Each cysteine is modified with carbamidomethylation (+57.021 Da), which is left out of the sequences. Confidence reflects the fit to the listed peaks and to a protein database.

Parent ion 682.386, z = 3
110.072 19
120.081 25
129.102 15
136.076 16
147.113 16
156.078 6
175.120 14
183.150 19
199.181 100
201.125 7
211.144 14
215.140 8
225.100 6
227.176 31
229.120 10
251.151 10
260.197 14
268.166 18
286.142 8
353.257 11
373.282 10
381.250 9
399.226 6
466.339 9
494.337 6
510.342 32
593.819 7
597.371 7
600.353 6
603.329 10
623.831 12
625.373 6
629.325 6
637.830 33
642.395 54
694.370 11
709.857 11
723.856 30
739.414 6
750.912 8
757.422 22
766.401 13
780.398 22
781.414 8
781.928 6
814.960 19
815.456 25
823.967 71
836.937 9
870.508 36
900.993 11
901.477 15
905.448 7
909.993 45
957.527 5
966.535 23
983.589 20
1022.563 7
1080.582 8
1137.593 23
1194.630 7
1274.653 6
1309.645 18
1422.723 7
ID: ILGDPEALRDLLNN[Deamidated]HILK
Confidence in the match: good
Next best: ILGDPEALRDLLN[Deamidated]NHILK (speculative)
Modified residues: deamidation on N14
Share of listed intensity explained: 48%
Backbone bonds with an ion: 10 of 17
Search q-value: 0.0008
From protein: Transforming growth factor-beta-induced protein ig-h3 (TGFBI, Q15582)
Position in protein: 296-313
Organism: Homo sapiens
Measured neutral mass: 2044.136 Da
Order not fixed by the main ion series: G3-D4, P5-D10
Fragment ions under the best match:
ion	m/z
y1	147.113
y2	260.197
y3	373.282
y4	510.342
y5	625.373
y6	739.414
y14(2+)	823.967
y16(2+)	909.993
y17(2+)	966.535
b2	227.176
b4	399.226
b10	1080.582
b15(2+)	836.937
y1-H2O	129.102
y14-H2O(2+)	814.960
y14-NH3(2+)	815.456
y16-H2O(2+)	900.993
y16-NH3(2+)	901.477
y17-H2O(2+)	957.527
a2	199.181
int. DL-CO	201.125
int. DL	229.120
int. HI	251.151
int. LGD	286.142
immonium H	110.072

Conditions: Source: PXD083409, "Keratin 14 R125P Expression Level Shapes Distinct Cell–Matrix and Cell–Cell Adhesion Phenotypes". The sample was taken from Homo sapiens. The study asks how the expression level of the dominant keratin 14 R125P mutation, which causes epidermolysis bullosa simplex, reshapes the adhesome and matrisome. Integrin adhesion complexes were isolated from isogenic human keratinocyte lines expressing defined ratios of wild-type and mutant K14 and quantified by label-free spectral-count proteomics. Experimental condition: material: integrin adhesion complexes from keratinocytes; time: 72 h culture; extract: DTBP-crosslinked integrin adhesion complex isolation, in-gel trypsin digestion. The peptides come from proteins digested with trypsin. MS instrument: Q Exactive HF.